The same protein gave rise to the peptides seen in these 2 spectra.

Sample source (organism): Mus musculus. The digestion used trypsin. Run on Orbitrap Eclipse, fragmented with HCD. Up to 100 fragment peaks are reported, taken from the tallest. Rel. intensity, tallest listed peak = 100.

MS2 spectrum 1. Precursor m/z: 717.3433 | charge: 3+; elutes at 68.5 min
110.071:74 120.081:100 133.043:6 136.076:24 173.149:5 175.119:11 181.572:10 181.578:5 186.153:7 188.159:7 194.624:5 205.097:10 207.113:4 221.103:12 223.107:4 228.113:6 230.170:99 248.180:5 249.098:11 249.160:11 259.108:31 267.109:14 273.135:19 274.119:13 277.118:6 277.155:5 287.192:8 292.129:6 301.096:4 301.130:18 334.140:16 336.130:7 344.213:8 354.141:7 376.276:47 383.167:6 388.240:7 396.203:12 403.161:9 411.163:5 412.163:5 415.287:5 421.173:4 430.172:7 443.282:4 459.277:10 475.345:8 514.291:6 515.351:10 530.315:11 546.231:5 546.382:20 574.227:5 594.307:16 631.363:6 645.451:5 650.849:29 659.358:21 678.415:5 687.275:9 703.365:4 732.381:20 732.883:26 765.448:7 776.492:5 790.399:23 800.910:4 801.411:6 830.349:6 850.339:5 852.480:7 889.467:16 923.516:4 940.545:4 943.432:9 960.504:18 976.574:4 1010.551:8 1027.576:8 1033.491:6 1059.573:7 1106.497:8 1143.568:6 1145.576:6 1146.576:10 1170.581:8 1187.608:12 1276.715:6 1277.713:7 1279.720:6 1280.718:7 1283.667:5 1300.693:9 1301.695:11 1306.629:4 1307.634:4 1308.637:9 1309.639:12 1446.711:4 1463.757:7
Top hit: (ac)-SFGSEHYLC(cam)SASSYRK(tmt) (high, 99%)
Interpreted peaks:
110.071,imm. H
120.081,imm. F
133.043,imm. C(cam)
136.076,imm. Y
205.097,internal-FG
230.170,tag ion
249.098,internal-EH-H2O
249.160,internal-YL-CO
259.108,b(2)-H2O
267.109,internal-EH
273.135,internal-HY-CO
274.119,internal-FGS-H2O
277.118,b(2)
277.155,internal-YL
292.129,internal-FGS
301.130,internal-HY
334.140,b(3)
336.130,internal-SEH-H2O
354.141,internal-SEH
376.276,y(1)
403.161,b(4)-H2O
411.163,internal-GSEH
412.163,internal-EHY-H2O
421.173,b(4)
430.172,internal-EHY
514.291,y(7)++
515.351,y(2)-NH3
594.307,y(8)++
650.849,y(9)++
678.415,y(3)-NH3
687.275,b(6)
732.381,y(10)++
732.883,y(10)++ M+1
765.448,y(4)-NH3
800.910,y(11)++
801.411,y(11)++ M+1
850.339,b(7)
852.480,y(5)-NH3
923.516,y(6)-NH3
940.545,y(6)
1010.551,y(7)-NH3
1027.576,y(7)
1170.581,y(8)-NH3
1187.608,y(8)
1283.667,y(9)-NH3
1300.693,y(9)
1301.695,y(9) M+1
1463.757,y(10)

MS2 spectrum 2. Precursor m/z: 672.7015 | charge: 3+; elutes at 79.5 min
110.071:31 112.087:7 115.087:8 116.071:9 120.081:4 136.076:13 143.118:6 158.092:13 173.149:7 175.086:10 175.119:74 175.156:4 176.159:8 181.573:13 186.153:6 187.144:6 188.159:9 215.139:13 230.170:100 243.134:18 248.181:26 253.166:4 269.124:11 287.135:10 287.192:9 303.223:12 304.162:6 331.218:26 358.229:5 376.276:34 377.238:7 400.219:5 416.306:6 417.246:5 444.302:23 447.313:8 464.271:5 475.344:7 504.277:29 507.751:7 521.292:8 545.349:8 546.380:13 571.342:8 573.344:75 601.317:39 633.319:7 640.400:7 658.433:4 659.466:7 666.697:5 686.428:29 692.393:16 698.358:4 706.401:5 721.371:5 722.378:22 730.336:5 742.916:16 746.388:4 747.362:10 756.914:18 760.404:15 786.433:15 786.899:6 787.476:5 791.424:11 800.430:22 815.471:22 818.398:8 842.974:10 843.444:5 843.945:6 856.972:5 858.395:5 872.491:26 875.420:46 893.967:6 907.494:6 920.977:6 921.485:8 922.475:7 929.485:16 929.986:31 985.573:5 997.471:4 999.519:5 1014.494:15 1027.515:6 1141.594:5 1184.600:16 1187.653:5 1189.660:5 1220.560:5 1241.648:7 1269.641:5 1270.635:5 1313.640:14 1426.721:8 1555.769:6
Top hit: (tmt)-TIEIEGLRGANESLER (high, 99%)
Interpreted peaks:
112.087,imm. R-NH3
158.092,y(1)-NH3
175.119,y(1)
215.139,internal-IE-CO
230.170,tag ion
243.134,internal-IE
287.135,y(2)-NH3
303.223,a(1)
304.162,y(2)
331.218,b(1)
400.219,y(3)-NH3
416.306,a(2)
417.246,y(3)
444.302,b(2)
504.277,y(4)
507.751,y(9)-NH3++
545.349,a(3)
571.342,b(8)++
573.344,b(3)
601.317,y(11)++
633.319,y(5)
658.433,a(4)
666.697,prec-H2O+++
686.428,b(4)
692.393,b(11)++
722.378,y(13)++
730.336,y(6)-NH3
747.362,y(6)
756.914,b(12)++
786.899,y(14)++
787.476,a(5)
791.424,b(13)-H2O++
800.430,b(13)++
815.471,b(5)
818.398,y(7)
843.444,y(15)++
843.945,y(15)++ M+1
856.972,b(14)++
858.395,y(8)-NH3
872.491,b(6)
875.420,y(8)
921.485,b(15)++
985.573,b(7)
1014.494,y(9)-NH3
1184.600,y(11)-NH3
1313.640,y(12)-NH3
1426.721,y(13)-NH3
1555.769,y(14)-NH3

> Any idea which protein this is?
Alpha-internexin (Ina, P46660).

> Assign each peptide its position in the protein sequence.
SFGSEHYLCSASSYRK (2-17), TIEIEGLRGANESLER (323-338).

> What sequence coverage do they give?
Together they cover 32 out of 501 residues (6%).